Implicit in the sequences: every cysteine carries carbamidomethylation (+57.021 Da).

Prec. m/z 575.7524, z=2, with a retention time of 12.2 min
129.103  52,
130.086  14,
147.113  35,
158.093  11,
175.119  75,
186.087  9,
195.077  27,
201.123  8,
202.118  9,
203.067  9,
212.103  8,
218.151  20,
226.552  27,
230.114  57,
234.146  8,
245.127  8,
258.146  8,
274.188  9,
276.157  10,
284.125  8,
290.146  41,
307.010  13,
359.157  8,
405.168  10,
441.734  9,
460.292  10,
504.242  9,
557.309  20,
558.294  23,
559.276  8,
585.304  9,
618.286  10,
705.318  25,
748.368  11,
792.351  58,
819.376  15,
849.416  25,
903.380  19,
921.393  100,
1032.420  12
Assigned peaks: 175.119 [y(1)], 290.146 [y(2)], 504.242 [y(4)], 618.286 [y(5)], 705.318 [y(6)], 792.351 [y(7)], 921.393 [y(8)], 230.114 [b(2)], 359.157 [b(3)], 158.093 [y(1)-NH3], 903.380 [y(8)-H2O], 1032.420 [y(9)-NH3], 212.103 [b(2)-H2O], 202.118 [a(2)]
Interpretation: TQESSNVDDR [secure, 99%]
Modifications: none; Formula: C43H71N15O22; Monoisotopic mass: 1149.4898 Da; Mass error: +0.4 ppm; Explained intensity: 52%; Bonds covered: 7 of 9; From protein: beta-glucosidase (FOMPIDRAFT_1131187, S8DS52)

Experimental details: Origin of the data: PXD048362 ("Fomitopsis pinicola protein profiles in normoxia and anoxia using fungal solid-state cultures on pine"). Species of origin: Fomitopsis pinicola. The proteins had been digested by trypsin. Spectra from Orbitrap Exploris 480.